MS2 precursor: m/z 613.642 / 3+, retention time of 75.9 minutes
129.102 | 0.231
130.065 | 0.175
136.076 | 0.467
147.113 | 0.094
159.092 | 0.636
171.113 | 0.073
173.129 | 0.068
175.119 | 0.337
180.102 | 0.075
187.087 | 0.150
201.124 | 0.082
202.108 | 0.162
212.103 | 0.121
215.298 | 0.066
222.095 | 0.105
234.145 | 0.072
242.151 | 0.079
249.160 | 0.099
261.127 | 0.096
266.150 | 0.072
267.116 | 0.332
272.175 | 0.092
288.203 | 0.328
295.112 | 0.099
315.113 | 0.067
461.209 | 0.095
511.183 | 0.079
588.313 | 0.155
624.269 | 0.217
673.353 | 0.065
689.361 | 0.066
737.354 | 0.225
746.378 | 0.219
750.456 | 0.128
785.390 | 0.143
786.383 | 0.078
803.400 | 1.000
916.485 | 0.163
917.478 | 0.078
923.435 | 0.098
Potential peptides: unknown
Precursor neutral mass: 1837.904 Da

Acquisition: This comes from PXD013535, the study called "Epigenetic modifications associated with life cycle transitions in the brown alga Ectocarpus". Material from Ectocarpus siliculosus was analysed. Sample conditions: strain: Ec32; material: histones from isolated nuclei; extract: acid-extracted histones, SDS-PAGE gel band, protease digest. Proteins were proteolysed with trypsin. Fragment spectra were generated by HCD and measured on Q Exactive HF-X.